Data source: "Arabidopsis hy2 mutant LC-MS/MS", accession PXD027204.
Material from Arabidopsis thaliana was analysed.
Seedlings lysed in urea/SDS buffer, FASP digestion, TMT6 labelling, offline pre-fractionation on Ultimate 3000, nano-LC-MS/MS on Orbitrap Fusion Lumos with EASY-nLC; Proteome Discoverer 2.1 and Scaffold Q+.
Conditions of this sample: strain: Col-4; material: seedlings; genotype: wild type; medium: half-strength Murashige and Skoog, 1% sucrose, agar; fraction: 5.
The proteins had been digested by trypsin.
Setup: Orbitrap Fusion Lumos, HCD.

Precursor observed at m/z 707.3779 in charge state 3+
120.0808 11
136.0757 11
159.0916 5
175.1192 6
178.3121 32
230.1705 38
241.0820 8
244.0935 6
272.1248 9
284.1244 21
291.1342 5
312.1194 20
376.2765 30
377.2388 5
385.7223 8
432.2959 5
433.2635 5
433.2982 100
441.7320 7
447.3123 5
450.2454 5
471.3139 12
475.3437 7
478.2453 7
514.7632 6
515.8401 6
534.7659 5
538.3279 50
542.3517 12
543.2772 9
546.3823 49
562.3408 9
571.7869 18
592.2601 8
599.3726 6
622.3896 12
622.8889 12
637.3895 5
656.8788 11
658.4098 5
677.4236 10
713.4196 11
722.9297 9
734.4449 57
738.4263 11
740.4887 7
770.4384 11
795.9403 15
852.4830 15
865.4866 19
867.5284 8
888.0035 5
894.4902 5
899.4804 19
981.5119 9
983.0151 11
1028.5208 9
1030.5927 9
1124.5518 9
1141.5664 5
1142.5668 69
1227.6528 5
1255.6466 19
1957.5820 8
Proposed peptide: (tmt)-LQAGNGEEGGLMGMLGK(tmt) (0.99)
Modified residues: a TMT 6/10/11-plex tag on the N-terminus and a TMT 6/10/11-plex tag on K17 | Chemical formula: C84[13C]8H156N22[15N]2O28S2 | Precursor error: -2.5 ppm | Explained intensity: 52% | Bonds covered: 14 of 16 | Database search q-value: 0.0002 | Precursor neutral mass: 2119.112 Da | Order not shown by the fragments: L1-Q2
Assigned peaks: 230.1705 tag ion | 244.0935 internal-EGG | 376.2765 y1 | 433.2982 y2 | 471.3139 b2 | 542.3517 b3 | 546.3823 y3 | 599.3726 b4 | 677.4236 y4 | 713.4196 b5 | 734.4449 y5 | 770.4384 b6 | 865.4866 y6 | 899.4804 b7 | 1028.5208 b8 | 1124.5518 b10-H2O | 1142.5668 b10 | 1227.6528 a11 | 1255.6466 b11